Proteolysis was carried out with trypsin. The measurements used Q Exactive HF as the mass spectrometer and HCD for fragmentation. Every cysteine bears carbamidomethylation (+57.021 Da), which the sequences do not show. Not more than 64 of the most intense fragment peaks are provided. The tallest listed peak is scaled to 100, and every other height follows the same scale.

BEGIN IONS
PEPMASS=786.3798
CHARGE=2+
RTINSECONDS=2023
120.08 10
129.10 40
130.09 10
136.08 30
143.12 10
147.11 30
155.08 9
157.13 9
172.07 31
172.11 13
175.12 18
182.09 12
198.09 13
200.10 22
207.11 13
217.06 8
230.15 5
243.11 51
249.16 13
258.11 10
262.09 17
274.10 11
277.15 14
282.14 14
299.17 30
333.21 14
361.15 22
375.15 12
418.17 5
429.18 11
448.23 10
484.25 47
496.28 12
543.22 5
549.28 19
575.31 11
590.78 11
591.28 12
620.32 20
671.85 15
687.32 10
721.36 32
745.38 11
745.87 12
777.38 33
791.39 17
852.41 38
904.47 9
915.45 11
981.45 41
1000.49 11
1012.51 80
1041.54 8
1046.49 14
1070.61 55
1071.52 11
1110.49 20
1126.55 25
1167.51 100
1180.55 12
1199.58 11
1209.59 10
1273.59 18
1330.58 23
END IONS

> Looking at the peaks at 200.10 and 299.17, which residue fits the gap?
The gap amounts to 99.07; the matching residue is valine (V) at residue mass 99.07.

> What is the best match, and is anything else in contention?
QAVM(+15.99)NPGNTFYSVK (almost certain, 99%)

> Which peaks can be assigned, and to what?
y1 = 147.11, y3 = 333.21, y4 = 496.28, y8 = 915.45, y9 = 1012.51, y10 = 1126.55, y11 = 1273.59, b2 = 200.10, b3 = 299.17, y1-H2O = 129.10, y1-NH3 = 130.09, y11-CH4SO = 1209.59, b2-H2O = 182.09, b3-NH3 = 282.14, b4-NH3 = 429.18, b5-NH3 = 543.22, a2 = 172.11, precursor-H2O²⁺ = 777.38, int(VM(+15.99)N) = 361.15, imm(F) = 120.08, imm(Y) = 136.08

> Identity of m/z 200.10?
It is b2 at m/z 200.10: the first 2 residues (QA), charge 1+.

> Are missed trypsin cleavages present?
None were missed.